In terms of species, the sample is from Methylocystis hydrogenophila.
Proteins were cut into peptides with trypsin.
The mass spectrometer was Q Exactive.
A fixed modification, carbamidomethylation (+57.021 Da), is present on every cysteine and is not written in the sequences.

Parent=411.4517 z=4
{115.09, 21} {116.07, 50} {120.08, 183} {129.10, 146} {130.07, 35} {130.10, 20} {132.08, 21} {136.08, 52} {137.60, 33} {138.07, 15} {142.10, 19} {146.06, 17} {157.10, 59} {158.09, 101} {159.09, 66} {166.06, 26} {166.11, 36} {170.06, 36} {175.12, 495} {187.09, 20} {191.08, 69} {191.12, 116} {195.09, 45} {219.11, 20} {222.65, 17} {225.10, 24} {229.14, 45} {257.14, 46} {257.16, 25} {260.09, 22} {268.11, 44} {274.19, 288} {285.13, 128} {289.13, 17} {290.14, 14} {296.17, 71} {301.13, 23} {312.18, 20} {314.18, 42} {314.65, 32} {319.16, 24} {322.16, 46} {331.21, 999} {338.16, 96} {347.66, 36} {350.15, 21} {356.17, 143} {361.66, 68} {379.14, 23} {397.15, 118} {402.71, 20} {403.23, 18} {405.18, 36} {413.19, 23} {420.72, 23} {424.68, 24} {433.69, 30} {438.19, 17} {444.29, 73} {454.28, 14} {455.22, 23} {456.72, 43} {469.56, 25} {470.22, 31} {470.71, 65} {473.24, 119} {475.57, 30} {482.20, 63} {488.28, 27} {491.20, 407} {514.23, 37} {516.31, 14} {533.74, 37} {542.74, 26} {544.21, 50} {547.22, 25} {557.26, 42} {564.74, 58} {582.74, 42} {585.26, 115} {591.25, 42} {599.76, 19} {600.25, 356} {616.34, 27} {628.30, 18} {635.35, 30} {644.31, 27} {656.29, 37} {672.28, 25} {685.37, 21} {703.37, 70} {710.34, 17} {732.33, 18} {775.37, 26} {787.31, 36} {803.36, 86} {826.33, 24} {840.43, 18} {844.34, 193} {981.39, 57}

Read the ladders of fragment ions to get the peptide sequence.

The neutral mass of the precursor (m/z 411.4517, 4+) is 1641.778 Da.

Series: y; read from: C-terminus; start: water plus a proton (19.018):
y1 175.12: +156.10 = R
y2 274.19: +99.07 = V
y3 331.21: +57.02 = G
y4 444.29: +113.08 = L/I
y6 616.34: +172.05 = a gap that may be D + G (this step gives no order)
y7 703.37: +87.03 = S
y8 840.43: +137.06 = H
Delta mass, final y ion to intact peptide (MH+): 802.35 = residues left unassigned

Series: b; read from: N-terminus; start: a proton (1.007):
b2 219.11: +218.10 = a gap that may be A + F (this step gives no order)
b3 356.17: +137.06 = H
b4 413.19: +57.02 = G
b5 470.22: +57.03 = G
b6 656.29: +186.07 = W
b7 803.36: +147.07 = F

These steps get as far as {218.10}HGGWFHS{172.05}LGVR, leaving the gaps open. L is written for L/I.

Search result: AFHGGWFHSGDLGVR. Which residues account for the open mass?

218.10: AF, 218.106 by calculation
172.05: GD, 172.048 by calculation
Whole peptide: calculated 1641.780 Da, measured 1641.778.

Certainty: high, 99%
Annotated peaks: 120.08 -> imm(F); 129.10 -> int(GV-CO); 137.60 -> y2^2; 157.10 -> int(GV); 158.09 -> y1-NH3; 159.09 -> imm(W); 166.11 -> y3^2; 175.12 -> y1; 191.12 -> a2; 195.09 -> int(HG); 219.11 -> b2; 222.65 -> y4^2; 225.10 -> int(HS); 257.14 -> int(FH-CO); 257.16 -> y2-NH3; 260.09 -> int(SGD); 274.19 -> y2; 285.13 -> int(FH); 301.13 -> int(GGW); 314.18 -> y3-NH3; 331.21 -> y3; 338.16 -> b3-H2O; 356.17 -> b3; 397.15 -> int(HSGD); 413.19 -> b4; 420.72 -> y8^2; 438.19 -> int(HGGW); 444.29 -> y4; 470.22 -> b5; 470.71 -> b8^2; 475.57 -> y13^3; 514.23 -> b9^2; 533.74 -> b10-H2O^2; 542.74 -> b10^2; 591.25 -> b11-H2O^2; 600.25 -> b11^2; 616.34 -> y6; 628.30 -> a6; 644.31 -> y12^2; 656.29 -> b6; 685.37 -> y7-H2O; 703.37 -> y7; 775.37 -> a7; 803.36 -> b7; 840.43 -> y8